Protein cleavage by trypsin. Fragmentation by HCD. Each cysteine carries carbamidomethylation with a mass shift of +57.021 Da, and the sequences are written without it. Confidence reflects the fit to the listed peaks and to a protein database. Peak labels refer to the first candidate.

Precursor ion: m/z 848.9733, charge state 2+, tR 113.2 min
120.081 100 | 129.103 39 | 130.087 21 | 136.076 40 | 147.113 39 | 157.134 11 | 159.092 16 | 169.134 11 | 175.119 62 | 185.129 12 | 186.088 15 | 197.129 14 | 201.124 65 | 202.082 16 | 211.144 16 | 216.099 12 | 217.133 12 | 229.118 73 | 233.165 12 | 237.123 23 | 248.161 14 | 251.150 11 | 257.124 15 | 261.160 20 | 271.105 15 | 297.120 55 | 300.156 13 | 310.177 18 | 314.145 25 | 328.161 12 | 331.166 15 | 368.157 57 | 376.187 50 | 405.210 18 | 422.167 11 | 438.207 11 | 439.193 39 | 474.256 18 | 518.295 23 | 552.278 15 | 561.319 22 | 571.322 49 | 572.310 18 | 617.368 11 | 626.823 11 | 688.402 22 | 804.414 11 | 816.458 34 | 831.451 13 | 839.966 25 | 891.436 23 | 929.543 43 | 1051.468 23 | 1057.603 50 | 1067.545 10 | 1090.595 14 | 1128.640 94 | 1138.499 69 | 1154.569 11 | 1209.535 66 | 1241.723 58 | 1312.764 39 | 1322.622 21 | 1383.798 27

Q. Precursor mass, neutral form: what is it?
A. 1695.932 Da, found by subtracting 1.00728 from the m/z and multiplying the difference by 2.

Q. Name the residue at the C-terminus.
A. Arginine, i.e. R.

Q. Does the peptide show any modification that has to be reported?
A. The answer is no.

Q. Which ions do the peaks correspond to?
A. y1 = 175.119 | y3 = 405.210 | y4 = 518.295 | y5 = 617.368 | y6 = 688.402 | y7 = 816.458 | y8 = 929.543 | y9 = 1057.603 | y10 = 1128.640 | y11 = 1241.723 | y12 = 1312.764 | y13 = 1383.798 | b2 = 186.088 | b3 = 314.145 | b3-NH3 = 297.120 | b4-NH3 = 368.157 | b5-H2O = 438.207 | b5-NH3 = 439.193 | b6-NH3 = 552.278 | parent-H2O++ = 839.966 | internal-GQA = 257.124 | internal-GQAA = 328.161

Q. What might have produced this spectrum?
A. QGQAALAQLQAVLTER (confidence 99%)
Probably mixed in: DLFLASCSQDCLIR (2+, m/z 849.40): b2 = 229.118 | b3 = 376.187 | y4 = 561.319 | y7 = 891.436 | y8 = 1051.468 | y9 = 1138.499 | y10 = 1209.535 | y11 = 1322.622